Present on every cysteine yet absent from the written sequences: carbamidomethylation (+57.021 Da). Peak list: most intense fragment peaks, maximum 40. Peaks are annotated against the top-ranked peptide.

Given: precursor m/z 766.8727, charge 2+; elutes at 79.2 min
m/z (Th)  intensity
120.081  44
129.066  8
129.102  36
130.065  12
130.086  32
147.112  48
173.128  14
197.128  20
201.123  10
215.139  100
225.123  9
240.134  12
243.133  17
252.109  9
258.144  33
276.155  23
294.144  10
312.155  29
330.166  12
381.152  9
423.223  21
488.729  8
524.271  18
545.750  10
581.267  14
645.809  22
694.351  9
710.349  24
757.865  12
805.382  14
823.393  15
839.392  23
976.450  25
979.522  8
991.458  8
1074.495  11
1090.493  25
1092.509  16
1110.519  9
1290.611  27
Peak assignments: 120.08 is imm. F, 129.10 is y1-H2O, 130.09 is y1-NH3, 147.11 is y1, 173.13 is IS-CO internal, 201.12 is IS internal, 215.14 is a2, 225.12 is b2-H2O, 243.13 is b2, 252.11 is NH internal, 258.14 is y2-H2O, 276.16 is y2, 312.16 is b3-H2O, 330.17 is b3, 381.15 is NHE internal, 423.22 is y3, 488.73 is y7²⁺, 524.27 is y4, 545.75 is y8²⁺, 645.81 is y10²⁺, 694.35 is b6, 710.35 is y5, 757.87 is precursor-H2O²⁺, 805.38 is b7-H2O, 823.39 is b7, 839.39 is y6, 976.45 is y7, 991.46 is b8-H2O, 1090.49 is y8, 1092.51 is b9-H2O, 1110.52 is b9, 1290.61 is y10
Peptide call: EISLNHEWTFEK
Certainty: very strong, 99%
Modified residues: none
Cleavages seen: 10 of 11
Measured neutral mass: 1531.731 Da

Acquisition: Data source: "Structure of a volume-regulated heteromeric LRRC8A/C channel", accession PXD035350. The study covers Homo sapiens and Mus musculus. Protein digestion was performed with trypsin. Mass spectrometer: Orbitrap Exploris 480.